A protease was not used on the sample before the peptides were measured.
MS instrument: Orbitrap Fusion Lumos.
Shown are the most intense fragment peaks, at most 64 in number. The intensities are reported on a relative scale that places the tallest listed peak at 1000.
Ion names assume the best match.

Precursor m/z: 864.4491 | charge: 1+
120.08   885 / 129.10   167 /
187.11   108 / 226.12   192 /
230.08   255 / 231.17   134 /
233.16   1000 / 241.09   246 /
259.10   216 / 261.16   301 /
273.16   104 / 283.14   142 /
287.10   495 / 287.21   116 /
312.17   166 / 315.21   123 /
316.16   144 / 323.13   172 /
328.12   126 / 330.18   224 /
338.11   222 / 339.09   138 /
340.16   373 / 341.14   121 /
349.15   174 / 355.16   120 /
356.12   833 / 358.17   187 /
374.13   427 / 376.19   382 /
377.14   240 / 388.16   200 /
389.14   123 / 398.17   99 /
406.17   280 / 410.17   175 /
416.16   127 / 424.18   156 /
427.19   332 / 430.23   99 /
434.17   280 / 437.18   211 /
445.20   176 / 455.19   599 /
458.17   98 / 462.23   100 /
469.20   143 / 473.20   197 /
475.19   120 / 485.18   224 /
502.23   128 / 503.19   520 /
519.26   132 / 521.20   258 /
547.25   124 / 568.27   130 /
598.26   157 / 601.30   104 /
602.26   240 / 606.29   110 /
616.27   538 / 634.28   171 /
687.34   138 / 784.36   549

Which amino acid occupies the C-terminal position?
Leucine or isoleucine, written L/I.

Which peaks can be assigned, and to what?
imm. F (120.08); DGG internal (230.08); y2 (231.17); a2 (233.16); GGGS internal (259.10); b2 (261.16); DGGG internal (287.10); b3 (376.19); a6 (519.26); b6 (547.25); a7 (606.29); b7-H2O (616.27); b7 (634.28)

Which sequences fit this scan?
FIDGGGSVL [secure, 99%]

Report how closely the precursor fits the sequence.
The mass error is +3.4 ppm, as the calculated m/z is 864.4462.